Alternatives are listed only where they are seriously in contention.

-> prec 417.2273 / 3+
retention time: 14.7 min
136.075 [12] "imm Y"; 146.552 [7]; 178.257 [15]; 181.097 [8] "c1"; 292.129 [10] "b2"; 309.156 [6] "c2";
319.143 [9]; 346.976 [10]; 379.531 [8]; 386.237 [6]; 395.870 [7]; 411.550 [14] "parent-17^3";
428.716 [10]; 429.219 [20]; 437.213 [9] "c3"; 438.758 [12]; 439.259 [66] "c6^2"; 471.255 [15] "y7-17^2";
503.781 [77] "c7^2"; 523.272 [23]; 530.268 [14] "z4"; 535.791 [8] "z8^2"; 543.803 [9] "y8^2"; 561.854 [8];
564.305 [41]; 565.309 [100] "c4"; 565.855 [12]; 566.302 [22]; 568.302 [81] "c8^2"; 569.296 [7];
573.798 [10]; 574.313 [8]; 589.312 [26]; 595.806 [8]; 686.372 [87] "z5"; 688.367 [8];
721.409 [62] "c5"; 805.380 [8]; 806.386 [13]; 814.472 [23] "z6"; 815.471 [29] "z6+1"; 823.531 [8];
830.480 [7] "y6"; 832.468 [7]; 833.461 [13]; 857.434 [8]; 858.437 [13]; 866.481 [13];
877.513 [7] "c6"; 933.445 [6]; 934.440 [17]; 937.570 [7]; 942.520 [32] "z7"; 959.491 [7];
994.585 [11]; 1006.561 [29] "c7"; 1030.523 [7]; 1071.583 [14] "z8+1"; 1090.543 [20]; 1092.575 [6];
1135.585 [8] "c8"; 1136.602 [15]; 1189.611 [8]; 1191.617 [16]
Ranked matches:
- YQQKRREEL: secure, 99%
Modified residues: none | Calculated mass: 1248.6575 Da | Precursor error: +2.1 ppm | Intensity explained: 60% | Bonds covered: 8 of 8 | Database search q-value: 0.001 | Protein's organism: Homo sapiens

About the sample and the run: Sampled organism(s): Homo sapiens. Conditions of this sample: clinical group: acute myeloid leukemia; extract: HLA-bound peptides (immunoprecipitation). The peptides were analyzed without enzymatic digestion. Ion dissociation was performed by EThcD.